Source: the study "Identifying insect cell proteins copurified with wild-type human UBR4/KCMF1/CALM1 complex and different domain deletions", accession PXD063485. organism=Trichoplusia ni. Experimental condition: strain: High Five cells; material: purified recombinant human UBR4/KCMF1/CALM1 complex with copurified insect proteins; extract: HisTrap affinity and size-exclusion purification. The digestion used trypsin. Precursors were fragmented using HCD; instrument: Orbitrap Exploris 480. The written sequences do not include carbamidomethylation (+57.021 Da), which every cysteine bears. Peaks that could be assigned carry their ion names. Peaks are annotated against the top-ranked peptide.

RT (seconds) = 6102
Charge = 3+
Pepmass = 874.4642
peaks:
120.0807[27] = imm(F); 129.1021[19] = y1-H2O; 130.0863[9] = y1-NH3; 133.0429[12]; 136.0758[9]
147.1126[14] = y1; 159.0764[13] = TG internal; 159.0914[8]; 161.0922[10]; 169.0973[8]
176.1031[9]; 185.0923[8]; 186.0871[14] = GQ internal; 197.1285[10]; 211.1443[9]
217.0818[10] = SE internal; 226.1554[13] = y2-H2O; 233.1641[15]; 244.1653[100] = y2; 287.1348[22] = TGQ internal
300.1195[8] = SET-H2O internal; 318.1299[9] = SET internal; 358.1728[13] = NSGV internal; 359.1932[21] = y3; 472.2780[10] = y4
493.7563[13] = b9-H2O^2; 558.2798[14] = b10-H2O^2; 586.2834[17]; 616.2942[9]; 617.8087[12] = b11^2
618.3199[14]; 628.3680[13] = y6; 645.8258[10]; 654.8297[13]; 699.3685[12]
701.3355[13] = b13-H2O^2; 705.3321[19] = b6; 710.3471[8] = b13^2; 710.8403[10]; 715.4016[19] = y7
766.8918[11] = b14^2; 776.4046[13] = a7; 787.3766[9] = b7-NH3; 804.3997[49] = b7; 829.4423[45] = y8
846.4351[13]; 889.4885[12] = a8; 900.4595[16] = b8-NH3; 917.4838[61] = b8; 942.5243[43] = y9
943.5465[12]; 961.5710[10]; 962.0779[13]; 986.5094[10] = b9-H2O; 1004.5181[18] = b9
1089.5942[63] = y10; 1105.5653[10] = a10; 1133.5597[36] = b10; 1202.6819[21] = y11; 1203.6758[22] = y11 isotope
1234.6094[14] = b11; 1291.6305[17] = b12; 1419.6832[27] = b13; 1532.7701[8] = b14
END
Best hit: QTRDGFVLSETGQIFINSGVIDPK
How sure: very likely, 90%
Lower-ranked matches: -
Modifications: none
Chemical formula: C116H185N31O38
Theoretical neutral mass: 2620.3497 Da
Mass error: +8.0 ppm
Bonds covered: 17 of 23
From protein: Protein 4.1 homolog isoform X1 (LOC113494423, A0A7E5VJS5)
Measured neutral mass: 2620.371 Da